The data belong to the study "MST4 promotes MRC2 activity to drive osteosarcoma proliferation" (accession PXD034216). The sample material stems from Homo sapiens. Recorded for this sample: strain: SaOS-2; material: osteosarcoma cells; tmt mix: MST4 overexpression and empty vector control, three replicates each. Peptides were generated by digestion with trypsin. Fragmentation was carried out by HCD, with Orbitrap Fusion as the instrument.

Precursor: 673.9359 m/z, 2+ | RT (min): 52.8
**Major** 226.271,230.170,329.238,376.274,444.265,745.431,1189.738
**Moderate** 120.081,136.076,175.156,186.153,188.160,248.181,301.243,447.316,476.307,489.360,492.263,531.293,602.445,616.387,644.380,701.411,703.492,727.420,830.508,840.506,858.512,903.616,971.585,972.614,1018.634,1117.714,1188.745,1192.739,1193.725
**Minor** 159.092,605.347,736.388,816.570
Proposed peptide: [TMT6plex]-VDSLTLLK[TMT6plex]
Confidence: 0.99
Molecular formula: C56[13C]8H113N11[15N]2O17 | Calculated mass: 1345.8586 Da | Share of listed intensity explained: 68% | Bonds covered: 7 of 7 | Order not shown by the fragments: none
Ions assigned:
230.170  whole tag
301.243  a1
329.238  b1
376.274  y1
444.265  b2
489.360  y2
531.293  b3
602.445  y3
616.387  a4
644.380  b4
703.492  y4
727.420  b5-18
745.431  b5
816.570  y5
840.506  b6-18
858.512  b6
903.616  y6
971.585  b7
1018.634  y7